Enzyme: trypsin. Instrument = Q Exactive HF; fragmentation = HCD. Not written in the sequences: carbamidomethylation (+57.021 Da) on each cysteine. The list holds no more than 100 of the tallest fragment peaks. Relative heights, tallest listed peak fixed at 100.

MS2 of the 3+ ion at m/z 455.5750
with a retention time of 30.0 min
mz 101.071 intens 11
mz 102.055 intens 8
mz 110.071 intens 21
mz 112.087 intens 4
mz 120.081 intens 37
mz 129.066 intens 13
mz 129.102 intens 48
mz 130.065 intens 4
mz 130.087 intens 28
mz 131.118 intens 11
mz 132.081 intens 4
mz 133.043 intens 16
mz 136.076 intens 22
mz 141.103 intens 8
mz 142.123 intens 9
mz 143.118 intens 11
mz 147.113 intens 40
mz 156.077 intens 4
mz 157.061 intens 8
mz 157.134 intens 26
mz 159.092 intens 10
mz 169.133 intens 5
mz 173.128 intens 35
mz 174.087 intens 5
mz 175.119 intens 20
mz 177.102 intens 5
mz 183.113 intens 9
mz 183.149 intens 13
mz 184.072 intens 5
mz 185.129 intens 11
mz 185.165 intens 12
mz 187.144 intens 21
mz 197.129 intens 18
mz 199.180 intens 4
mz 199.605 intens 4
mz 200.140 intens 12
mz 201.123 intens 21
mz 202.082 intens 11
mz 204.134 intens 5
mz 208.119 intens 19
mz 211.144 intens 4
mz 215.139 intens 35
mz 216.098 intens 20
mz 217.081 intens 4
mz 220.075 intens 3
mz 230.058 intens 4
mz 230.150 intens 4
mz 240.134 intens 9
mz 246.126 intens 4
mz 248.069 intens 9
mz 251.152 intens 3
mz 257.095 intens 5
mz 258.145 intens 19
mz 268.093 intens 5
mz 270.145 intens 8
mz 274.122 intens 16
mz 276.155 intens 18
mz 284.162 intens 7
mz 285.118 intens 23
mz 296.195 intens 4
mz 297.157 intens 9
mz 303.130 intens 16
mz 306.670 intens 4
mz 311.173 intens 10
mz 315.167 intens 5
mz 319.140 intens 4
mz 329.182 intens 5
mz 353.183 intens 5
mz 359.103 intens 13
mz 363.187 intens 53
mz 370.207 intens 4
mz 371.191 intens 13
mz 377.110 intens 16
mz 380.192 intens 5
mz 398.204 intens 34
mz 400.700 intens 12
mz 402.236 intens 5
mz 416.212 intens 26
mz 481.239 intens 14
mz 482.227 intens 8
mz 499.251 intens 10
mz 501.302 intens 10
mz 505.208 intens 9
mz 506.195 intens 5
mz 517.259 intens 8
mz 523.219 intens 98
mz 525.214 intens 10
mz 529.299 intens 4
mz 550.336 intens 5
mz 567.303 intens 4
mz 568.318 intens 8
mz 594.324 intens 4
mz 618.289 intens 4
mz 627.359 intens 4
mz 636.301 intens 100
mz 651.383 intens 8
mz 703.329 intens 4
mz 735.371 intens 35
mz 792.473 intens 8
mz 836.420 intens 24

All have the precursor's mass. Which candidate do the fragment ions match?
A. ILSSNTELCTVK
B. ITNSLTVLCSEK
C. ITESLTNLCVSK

It is B, ITNSLTVLCSEK. b and y ions matched: 1 for A, 11 for B and 2 for C.

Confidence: confident, 99%
Fragment matches: 636.301 = y5, 523.219 = y4, 363.187 = y3, 129.102 = y1-H2O, 147.113 = y1, 215.139 = b2, 735.371 = y6, 173.128 = int(SL-CO), 398.204 = b4-H2O, 130.087 = y1-NH3, 416.212 = b4, 836.420 = y7, 285.118 = int(TNS-H2O), 201.123 = int(SL), 187.144 = a2, 216.098 = int(TN), 258.145 = y2-H2O, 197.129 = b2-H2O, 276.155 = y2, 377.110 = int(CSE), 274.122 = int(LC), 133.043 = Imm-C(cam), 303.130 = int(TNS), 359.103 = int(CSE-H2O), 202.082 = int(NS), 311.173 = b3-H2O, 501.302 = a5, 183.113 = int(SL-H2O), 297.157 = int(NSL-H2O), 248.069 = int(CS), 505.208 = y4-H2O, 102.055 = Imm-E, 506.195 = y4-NH3, 174.087 = int(NS-CO), 329.182 = b3, 315.167 = int(NSL), 184.072 = int(NS-H2O), 230.058 = int(CS-H2O), 529.299 = b5, 246.126 = int(LC-CO), 618.289 = y5-H2O, 217.081 = int(SE), 220.075 = int(CS-CO)